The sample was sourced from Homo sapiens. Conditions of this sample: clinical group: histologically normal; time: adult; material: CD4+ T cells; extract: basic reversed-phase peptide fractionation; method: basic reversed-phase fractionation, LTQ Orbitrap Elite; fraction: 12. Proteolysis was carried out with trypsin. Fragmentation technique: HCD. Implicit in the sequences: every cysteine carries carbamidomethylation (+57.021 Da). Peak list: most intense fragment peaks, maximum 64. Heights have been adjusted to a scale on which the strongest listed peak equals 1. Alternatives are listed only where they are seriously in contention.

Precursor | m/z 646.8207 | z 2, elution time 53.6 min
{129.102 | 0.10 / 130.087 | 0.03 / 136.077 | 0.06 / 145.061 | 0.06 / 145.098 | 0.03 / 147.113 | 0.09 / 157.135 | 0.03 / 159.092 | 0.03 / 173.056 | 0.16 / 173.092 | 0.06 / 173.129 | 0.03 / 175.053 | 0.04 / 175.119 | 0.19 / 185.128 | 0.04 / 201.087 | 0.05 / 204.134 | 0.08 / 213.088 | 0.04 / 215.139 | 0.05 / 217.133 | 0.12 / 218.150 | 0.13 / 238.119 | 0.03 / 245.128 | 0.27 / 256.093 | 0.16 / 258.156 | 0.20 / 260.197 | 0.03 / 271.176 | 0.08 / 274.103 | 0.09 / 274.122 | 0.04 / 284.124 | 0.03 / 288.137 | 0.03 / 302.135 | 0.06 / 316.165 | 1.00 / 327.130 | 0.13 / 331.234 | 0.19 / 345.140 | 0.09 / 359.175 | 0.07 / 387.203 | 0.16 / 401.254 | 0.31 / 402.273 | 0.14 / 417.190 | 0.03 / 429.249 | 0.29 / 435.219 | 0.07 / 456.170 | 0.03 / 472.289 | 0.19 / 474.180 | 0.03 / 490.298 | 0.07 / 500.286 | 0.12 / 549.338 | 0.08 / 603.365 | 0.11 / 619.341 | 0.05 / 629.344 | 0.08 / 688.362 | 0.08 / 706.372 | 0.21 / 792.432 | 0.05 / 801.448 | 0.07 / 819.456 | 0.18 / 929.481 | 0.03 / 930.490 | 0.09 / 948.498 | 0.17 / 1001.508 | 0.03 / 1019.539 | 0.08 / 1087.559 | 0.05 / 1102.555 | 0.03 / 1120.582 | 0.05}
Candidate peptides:
* (carb)-ETAELSETLTR	99%
Molecular formula: C52H89N15O23; Theoretical neutral mass: 1291.6256 Da; Mass error: +1.0 ppm; Backbone bonds with an ion: 8 of 10; Protein: Phostensin (PPP1R18, Q6NYC8); Protein positions: 291-301; Precursor neutral mass: 1291.627 Da; Residues the ladder does not order: T8-T10
Interpreted peaks: a1 at 145.061, b1 at 173.056, y1 at 175.119, b2-H2O at 256.093, y2-H2O at 258.156, b2 at 274.103, TAE-H2O internal at 284.124, TAE internal at 302.135, b3-H2O at 327.130, b3 at 345.140, b4-H2O at 456.170, y4-H2O at 472.289, b4 at 474.180, y4 at 490.298, y5 at 619.341, y6-H2O at 688.362, y6 at 706.372, y7-H2O at 801.448, y7 at 819.456, y8-H2O at 930.490, y8 at 948.498, y9 at 1019.539, y10 at 1120.582